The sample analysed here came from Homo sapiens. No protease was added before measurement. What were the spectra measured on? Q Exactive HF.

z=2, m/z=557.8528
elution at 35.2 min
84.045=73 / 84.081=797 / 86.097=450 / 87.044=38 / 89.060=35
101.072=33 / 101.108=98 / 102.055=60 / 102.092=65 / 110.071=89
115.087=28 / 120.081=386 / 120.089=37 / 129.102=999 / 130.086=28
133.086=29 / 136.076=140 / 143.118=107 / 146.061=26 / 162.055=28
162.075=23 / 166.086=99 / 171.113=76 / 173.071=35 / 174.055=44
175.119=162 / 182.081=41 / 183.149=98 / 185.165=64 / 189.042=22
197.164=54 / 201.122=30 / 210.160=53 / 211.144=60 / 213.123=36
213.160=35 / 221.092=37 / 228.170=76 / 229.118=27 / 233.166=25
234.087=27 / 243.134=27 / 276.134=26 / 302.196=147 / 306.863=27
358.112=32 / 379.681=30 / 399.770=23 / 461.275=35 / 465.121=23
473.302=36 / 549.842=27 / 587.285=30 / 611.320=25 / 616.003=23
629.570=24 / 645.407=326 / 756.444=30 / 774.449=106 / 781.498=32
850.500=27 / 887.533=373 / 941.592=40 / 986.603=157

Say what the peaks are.
y1 175.119
y5 645.407
y6 774.449
y7 887.533
y8 986.603
b2 228.170
y6-18 756.444
b2-18 210.160
b2-17 211.144
a1 101.108
imm. E-18 84.045
imm. K-17 84.081
imm. L/I 86.097
imm. E 102.055
imm. F 120.081

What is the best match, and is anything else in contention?
KVLEPFLLR, high

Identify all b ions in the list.
b2.

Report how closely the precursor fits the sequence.
From the calculated m/z, 557.8528, an error of 0.0 ppm follows.

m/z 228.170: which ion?
The ion b2 gives the peak at m/z 228.170; it corresponds to the first 2 residues (KV), charge 1+.

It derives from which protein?
Chromodomain-helicase-DNA-binding protein 2 (CHD2, O14647), residues 691 to 699.